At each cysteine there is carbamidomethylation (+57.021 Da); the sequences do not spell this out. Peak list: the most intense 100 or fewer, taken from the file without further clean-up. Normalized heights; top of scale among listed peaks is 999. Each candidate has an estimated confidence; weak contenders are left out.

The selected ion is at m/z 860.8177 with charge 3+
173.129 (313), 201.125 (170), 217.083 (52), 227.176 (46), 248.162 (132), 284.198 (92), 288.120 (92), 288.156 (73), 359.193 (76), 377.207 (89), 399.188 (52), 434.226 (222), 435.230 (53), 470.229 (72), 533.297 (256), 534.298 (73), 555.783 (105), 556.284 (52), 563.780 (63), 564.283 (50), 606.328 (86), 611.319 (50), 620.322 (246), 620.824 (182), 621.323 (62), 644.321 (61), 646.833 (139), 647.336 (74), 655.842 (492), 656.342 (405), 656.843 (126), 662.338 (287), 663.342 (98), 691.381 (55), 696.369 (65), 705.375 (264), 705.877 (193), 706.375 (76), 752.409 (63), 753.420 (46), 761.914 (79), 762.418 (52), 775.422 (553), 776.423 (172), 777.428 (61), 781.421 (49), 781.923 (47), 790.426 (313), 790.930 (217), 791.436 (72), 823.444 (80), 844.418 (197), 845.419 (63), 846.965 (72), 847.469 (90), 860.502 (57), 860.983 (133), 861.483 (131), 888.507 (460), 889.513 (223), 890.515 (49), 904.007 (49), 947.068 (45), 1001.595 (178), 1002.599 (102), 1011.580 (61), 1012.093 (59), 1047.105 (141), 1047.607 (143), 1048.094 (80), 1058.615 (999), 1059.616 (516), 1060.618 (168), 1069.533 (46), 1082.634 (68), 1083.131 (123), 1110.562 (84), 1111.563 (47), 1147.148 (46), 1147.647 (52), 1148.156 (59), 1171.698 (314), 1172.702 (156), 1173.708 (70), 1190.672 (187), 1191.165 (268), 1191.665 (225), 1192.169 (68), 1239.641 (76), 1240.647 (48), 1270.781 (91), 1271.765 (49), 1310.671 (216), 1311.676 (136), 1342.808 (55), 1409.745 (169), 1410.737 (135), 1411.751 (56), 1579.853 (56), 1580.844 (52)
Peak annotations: 248.162 [y2 +TK], 377.207 [y3 +E], 434.226 [y4 +G], 533.297 [y5 +V], 662.338 [y6 +E], 775.422 [y7 +I], 888.507 [y8 +L], 1001.595 [y9 +I], 1058.615 [y10 +G], 1171.698 [y11 +L], 1270.781 [y12 +V], 947.068 [y18²⁺], 1011.580 [y19²⁺ +E], 1047.105 [y20²⁺ +A], 1082.634 [y21²⁺ +A], 1147.148 [y22²⁺ +E], 1190.672 [y23²⁺ +S], 201.125 [b2 +SL], 288.156 [b3 +S], 844.418 [b8], 1069.533 [b10 +PQ], 563.780 [b11²⁺ +G], 1239.641 [b12 +L], 620.322 [b12²⁺], 1310.671 [b13 +A], 655.842 [b13²⁺], 1409.745 [b14 +V], 705.375 [b14²⁺], 761.914 [b15²⁺ +L], 1579.853 [b16 +G], 790.426 [b16²⁺], 846.965 [b17²⁺ +I], 359.193 [y3-H2O], 644.321 [y6-H2O], 399.188 [b4-H2O], 470.229 [b5-H2O], 611.319 [b12-H2O²⁺], 646.833 [b13-H2O²⁺], 696.369 [b14-H2O²⁺], 781.421 [b16-H2O²⁺], 173.129 [a2], 217.083 [int. SE], 227.176 [int. IL], 284.198 [int. LAV], 288.120 [int. SEA], 435.230 [y4 iso1], 534.298 [y5 iso1], 564.283 [b11²⁺ iso1], 620.824 [b12²⁺ iso1], 621.323 [b12²⁺ iso2], 647.336 [b13-H2O²⁺ iso1], 656.342 [b13²⁺ iso1], 656.843 [b13²⁺ iso2], 663.342 [y6 iso1], 705.877 [b14²⁺ iso1], 706.375 [b14²⁺ iso2], 762.418 [b15²⁺ iso1], 776.423 [y7 iso1], 777.428 [y7 iso2], 781.923 [b16-H2O²⁺ iso1], 790.930 [b16²⁺ iso1], 791.436 [b16²⁺ iso2], 845.419 [b8 iso1], 847.469 [b17²⁺ iso1], 889.513 [y8 iso1], 890.515 [y8 iso2], 1002.599 [y9 iso1], 1047.607 [y20²⁺ iso1], 1059.616 [y10 iso1], 1060.618 [y10 iso2], 1083.131 [y21²⁺ iso1], 1147.647 [y22²⁺ iso1], 1148.156 [y22²⁺ iso2], 1172.702 [y11 iso1], 1173.708 [y11 iso2], 1191.165 [y23²⁺ iso1], 1191.665 [y23²⁺ iso2], 1192.169 [y23²⁺ iso3], 1240.647 [b12 iso1], 1311.676 [b13 iso1], 1410.737 [b14 iso1], 1411.751 [b14 iso2], 1580.844 [b16 iso1]
Matches:
  SLSEAAERPQGLAVLGILIEVGETK (prob. 99%)
Modifications: none | Calculated mass: 2579.4170 Da | Backbone bonds with an ion: 21 of 24 | Source protein: Carbonic anhydrase 14 (CA14, Q9ULX7) | Position in protein: 146-170 | Taxon: Homo sapiens

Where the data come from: The biological source of the sample is Homo sapiens. Spectra were acquired by HCD fragmentation.